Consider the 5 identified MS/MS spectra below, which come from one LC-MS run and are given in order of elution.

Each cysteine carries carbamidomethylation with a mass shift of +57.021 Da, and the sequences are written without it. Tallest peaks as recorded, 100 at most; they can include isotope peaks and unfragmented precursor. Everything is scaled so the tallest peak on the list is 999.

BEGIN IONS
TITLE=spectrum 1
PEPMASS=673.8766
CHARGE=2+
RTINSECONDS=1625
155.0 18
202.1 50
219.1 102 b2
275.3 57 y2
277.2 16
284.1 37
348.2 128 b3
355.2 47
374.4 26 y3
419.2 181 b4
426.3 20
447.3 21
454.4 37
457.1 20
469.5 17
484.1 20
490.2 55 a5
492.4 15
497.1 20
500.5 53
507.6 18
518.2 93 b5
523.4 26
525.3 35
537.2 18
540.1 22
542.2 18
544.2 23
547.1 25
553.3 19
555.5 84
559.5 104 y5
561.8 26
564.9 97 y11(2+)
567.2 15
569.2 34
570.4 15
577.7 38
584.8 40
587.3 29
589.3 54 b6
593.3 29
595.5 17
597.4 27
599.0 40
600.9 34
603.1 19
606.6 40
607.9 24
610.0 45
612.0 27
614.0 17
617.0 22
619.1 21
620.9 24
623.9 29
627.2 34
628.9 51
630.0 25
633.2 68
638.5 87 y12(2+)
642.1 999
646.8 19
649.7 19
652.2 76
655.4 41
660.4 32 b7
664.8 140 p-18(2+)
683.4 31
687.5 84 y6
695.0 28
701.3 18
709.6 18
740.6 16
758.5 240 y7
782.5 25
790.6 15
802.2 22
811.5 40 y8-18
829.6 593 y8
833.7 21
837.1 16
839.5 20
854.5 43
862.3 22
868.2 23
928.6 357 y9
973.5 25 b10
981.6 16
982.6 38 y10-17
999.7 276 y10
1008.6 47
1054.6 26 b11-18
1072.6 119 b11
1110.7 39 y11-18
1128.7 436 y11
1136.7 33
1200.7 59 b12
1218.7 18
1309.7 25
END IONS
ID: AM[+15.9949]EAVAAQGKVKK
Chance of being right: 99%
Mods: oxidation on M2
Precursor error: -0.1 ppm
Intensity explained: 53%
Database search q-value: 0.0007
Observed mass: 1345.739 Da

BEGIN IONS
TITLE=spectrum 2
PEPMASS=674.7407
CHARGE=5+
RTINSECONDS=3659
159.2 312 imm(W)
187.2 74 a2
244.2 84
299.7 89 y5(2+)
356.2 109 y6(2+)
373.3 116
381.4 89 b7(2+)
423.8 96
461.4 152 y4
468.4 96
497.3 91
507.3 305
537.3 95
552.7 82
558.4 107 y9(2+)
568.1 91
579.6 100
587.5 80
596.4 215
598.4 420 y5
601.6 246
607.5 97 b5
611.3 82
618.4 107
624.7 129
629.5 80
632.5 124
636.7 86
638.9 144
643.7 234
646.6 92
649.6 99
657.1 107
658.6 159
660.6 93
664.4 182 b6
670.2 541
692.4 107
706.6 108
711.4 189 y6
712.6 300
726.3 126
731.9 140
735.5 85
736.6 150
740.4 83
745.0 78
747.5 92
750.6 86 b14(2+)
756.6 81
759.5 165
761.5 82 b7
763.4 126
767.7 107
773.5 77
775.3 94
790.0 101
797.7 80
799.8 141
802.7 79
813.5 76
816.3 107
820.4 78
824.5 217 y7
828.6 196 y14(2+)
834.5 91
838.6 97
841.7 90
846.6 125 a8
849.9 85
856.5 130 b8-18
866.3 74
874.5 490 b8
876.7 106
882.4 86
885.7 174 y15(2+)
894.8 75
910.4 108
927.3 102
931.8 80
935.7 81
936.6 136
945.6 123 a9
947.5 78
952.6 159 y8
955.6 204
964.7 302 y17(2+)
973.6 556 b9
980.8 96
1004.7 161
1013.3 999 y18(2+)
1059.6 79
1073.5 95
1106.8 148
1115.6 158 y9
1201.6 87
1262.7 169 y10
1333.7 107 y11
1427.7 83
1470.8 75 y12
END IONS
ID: VDYKTGPIVWGEPGTNGQHAFYQLIHQGTR
Chance of being right: 99%
Mods: none
Precursor error: -0.6 ppm
Intensity explained: 41%
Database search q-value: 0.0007
Protein: Glucose-6-phosphate isomerase (GPI, A0ABM5EUY0)
Taxon: Pogona vitticeps
Observed mass: 3368.667 Da

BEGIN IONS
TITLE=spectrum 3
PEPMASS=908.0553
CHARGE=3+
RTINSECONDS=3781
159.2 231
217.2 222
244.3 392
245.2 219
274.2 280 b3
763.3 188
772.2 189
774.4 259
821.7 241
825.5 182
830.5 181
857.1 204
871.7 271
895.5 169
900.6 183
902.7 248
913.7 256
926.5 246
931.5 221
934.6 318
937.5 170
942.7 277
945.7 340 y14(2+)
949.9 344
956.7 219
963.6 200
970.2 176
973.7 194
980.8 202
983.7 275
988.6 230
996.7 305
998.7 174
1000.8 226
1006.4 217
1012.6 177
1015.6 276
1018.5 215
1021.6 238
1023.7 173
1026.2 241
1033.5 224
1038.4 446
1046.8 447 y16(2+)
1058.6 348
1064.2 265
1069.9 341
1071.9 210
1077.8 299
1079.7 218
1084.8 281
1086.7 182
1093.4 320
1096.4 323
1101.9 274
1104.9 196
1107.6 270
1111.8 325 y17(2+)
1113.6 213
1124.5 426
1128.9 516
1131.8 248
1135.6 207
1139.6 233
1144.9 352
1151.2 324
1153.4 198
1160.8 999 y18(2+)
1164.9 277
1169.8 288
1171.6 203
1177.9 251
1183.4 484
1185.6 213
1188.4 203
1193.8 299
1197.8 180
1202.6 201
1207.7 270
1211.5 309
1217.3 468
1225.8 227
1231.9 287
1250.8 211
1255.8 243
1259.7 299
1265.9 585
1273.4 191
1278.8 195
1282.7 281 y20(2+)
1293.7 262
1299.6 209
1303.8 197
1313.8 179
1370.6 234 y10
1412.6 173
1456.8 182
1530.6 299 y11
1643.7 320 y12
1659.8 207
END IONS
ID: SADEPMTTFVLCNECGNRWKFC
Chance of being right: 90%
Mods: only the fixed ones
Precursor error: -0.1 ppm
Intensity explained: 13%
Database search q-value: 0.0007
Protein: Transcription elongation factor (TCEA3, A0ABM5ERP4)
Taxon: Pogona vitticeps
Observed mass: 2721.144 Da

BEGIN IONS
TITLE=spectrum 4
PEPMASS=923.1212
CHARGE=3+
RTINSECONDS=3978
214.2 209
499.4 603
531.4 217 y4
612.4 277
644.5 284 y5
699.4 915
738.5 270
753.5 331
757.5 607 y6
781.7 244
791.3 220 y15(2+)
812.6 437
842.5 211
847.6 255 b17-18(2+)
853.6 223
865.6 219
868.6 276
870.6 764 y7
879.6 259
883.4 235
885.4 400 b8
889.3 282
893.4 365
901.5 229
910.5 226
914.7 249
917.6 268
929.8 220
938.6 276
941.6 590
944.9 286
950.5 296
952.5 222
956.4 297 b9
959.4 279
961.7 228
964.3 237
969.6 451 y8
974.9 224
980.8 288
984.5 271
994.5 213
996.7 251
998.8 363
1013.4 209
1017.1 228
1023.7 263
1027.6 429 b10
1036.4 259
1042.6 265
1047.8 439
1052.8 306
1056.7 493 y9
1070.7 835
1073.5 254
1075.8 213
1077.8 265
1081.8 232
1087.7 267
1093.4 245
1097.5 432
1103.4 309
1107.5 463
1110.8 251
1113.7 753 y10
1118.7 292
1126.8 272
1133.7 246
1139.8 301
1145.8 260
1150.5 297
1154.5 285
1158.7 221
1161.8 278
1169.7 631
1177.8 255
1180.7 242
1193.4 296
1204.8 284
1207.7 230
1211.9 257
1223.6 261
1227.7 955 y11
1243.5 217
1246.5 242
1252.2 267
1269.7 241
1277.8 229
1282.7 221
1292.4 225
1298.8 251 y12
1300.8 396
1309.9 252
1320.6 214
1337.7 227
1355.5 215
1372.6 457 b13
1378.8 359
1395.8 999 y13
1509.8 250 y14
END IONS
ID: NCVGPEVEAACANPANGSVILLENLR
Chance of being right: 98%
Mods: only the fixed ones
Precursor error: -0.4 ppm
Intensity explained: 25%
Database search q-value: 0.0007
Protein: Phosphoglycerate kinase (PGK1, A0A6J0SUG5)
Taxon: Pogona vitticeps
Observed mass: 2766.342 Da

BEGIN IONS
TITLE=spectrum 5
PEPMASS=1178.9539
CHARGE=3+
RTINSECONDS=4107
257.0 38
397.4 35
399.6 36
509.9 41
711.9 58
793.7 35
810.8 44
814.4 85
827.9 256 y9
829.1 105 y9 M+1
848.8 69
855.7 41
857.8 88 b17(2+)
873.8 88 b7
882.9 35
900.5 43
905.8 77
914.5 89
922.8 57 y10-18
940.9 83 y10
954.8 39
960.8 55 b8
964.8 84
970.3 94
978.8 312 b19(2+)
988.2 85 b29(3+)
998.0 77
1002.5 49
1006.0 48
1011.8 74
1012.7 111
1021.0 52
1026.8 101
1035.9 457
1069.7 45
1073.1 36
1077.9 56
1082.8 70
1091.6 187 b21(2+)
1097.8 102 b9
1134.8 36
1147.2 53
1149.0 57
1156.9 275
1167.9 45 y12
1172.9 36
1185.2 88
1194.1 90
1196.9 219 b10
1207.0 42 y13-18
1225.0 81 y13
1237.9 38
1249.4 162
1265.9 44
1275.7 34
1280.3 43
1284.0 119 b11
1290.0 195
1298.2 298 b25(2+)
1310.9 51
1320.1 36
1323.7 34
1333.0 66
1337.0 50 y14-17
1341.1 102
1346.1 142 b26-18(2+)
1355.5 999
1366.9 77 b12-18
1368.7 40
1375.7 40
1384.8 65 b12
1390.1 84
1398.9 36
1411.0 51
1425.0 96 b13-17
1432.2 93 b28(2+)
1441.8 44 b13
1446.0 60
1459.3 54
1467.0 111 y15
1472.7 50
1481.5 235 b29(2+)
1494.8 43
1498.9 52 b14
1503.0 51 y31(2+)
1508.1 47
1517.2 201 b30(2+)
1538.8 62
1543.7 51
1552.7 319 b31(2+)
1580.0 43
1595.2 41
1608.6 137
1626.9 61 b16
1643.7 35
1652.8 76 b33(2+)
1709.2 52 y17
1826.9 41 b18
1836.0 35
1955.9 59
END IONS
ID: WNTEDKVSHVSTGGGASLELLEGKVLPGVAALSNV
Chance of being right: 99%
Mods: none
Precursor error: +0.9 ppm
Intensity explained: 42%
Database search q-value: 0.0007
Protein: Phosphoglycerate kinase (PGK1, A0A6J0SUG5)
Taxon: Pogona vitticeps
Observed mass: 3533.840 Da

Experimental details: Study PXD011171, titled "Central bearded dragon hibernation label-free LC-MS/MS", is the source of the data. Biological source: Pogona vitticeps. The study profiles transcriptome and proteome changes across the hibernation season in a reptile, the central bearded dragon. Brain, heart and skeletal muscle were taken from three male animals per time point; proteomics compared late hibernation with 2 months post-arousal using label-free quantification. The digestion used trypsin. The mass spectrometer used for acquisition was Orbitrap Fusion Lumos. Fragment tolerance: 0.5 m/z.